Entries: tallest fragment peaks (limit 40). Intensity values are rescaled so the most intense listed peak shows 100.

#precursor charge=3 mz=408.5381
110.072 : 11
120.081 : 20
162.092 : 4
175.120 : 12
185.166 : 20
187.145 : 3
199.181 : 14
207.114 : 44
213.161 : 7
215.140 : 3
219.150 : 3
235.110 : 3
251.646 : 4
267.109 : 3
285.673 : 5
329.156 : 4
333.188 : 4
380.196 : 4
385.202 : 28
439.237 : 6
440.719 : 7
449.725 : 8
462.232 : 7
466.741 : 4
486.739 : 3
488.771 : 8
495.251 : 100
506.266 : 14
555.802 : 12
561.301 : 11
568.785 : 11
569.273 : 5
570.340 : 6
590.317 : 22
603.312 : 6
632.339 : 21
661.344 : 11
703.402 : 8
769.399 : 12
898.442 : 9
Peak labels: 175.12 [y(1)+] | 661.34 [y(6)+] | 466.74 [y(8)++] | 495.25 [y(9)++] | 568.79 [y(10)++] | 235.11 [b(2)+] | 486.74 [y(9)-NH3++] | 207.11 [a(2)+] | 329.16 [internal-GDR] | 120.08 [immonium F]
Putative IDs: {"SFGDRPQGGFR": "99%"}
Modifications: none
Formula: C53H78N18O16
Precursor error: +6.7 ppm
Explained intensity: 43%
Bonds covered: 5 of 10
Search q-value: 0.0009
Taxon: Nitratidesulfovibrio vulgaris
Order not shown by the fragments: D4-R5, P6-F10
Likely interfering peptide: IVIEHAVEGTR/3 at m/z 408.57, with 213.16 [b(2)+] | 333.19 [y(3)+] | 462.23 [y(4)+] | 561.30 [y(5)+] | 632.34 [y(6)+] | 769.40 [y(7)+] | 898.44 [y(8)+]

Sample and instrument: Organisms in this study: Nitratidesulfovibrio vulgaris str. Hildenborough and Methanococcus maripaludis S2. Digest: trypsin. Note that the data were acquired on Orbitrap Exploris 480 with HCD fragmentation.